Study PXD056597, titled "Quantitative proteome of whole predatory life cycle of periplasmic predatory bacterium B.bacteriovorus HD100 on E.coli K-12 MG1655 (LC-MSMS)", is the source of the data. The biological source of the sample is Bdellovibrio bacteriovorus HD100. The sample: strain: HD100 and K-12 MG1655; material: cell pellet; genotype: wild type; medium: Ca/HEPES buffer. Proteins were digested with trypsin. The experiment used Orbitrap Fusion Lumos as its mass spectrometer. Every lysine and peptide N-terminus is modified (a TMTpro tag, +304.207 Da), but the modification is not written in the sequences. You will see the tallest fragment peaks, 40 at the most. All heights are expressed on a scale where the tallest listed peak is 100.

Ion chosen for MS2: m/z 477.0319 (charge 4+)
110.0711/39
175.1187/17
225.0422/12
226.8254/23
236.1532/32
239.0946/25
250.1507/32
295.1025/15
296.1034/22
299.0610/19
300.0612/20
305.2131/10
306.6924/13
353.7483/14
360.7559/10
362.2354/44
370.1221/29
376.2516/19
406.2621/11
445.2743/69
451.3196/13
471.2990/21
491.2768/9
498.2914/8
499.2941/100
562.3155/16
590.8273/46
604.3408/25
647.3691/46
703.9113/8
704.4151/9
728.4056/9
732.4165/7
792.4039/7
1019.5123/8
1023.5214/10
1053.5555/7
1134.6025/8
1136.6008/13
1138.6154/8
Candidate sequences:
  GHILTEEDKVR 0.99
Modifications: only the fixed ones; Molecular formula: C71[13C]14H143N19[15N]4O25; Monoisotopic mass: 1904.0977 Da; Intensity explained: 47%; Bond coverage: 6 of 10; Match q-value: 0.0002; Species: Bdellovibrio bacteriovorus; Observed mass: 1904.098 Da; Stretches of unproven order: T5-D8, K9-V10
Fragment ions: {"b(2)": 499.2941, "y(7)²⁺": 590.8273, "y(8)²⁺": 647.3691, "b(1)": 362.2354, "immonium H": 110.0711, "b(2)²⁺": 250.1507, "a(2)": 471.2990, "y(1)": 175.1187, "y(3)²⁺": 353.7483, "b(3)²⁺": 306.6924, "whole tag": 305.2131, "y(9)²⁺ iso1": 704.4151, "y(9)²⁺": 703.9113}